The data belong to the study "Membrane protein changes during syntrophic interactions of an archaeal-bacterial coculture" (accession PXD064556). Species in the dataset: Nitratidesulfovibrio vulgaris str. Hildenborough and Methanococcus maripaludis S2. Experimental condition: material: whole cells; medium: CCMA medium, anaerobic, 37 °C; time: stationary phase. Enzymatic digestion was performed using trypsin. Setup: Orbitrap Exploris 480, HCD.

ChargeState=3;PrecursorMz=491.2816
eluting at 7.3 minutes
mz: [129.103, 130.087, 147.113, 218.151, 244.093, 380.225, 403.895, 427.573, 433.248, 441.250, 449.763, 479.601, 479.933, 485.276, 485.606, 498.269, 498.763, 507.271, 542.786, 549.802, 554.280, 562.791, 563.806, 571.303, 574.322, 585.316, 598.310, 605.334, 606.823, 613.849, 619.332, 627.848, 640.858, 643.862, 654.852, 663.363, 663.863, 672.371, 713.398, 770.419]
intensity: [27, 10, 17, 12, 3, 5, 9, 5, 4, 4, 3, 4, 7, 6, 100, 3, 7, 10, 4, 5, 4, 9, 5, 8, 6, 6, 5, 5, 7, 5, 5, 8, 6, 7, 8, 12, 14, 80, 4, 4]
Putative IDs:
  KGLREEGKDQIAK (99%)
Formula: C62H110N20O21
Calculated mass: 1470.8154 Da
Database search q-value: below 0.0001
Species: Methanococcus maripaludis
Measured neutral mass: 1470.823 Da
Order not shown by the fragments: L3-E6
Identified fragments: 129.103: y1-H2O+; 130.087: y1-NH3+; 147.113: y1+; 218.151: y2+; 244.093: int. DQ; 380.225: y7++; 441.250: b8-NH3++; 449.763: b8++; 485.276: p-H2O+++; 485.606: p-NH3+++; 498.269: b9-H2O++; 498.763: b9-NH3++; 507.271: b9++; 562.791: b10-NH3++; 571.303: b10++; 574.322: y5+; 619.332: b11-NH3++; 627.848: b11++; 643.862: y11++; 654.852: b12-NH3++; 663.363: b12++; 663.863: y12-NH3++; 672.371: y12++; 713.398: b6+; 770.419: b7+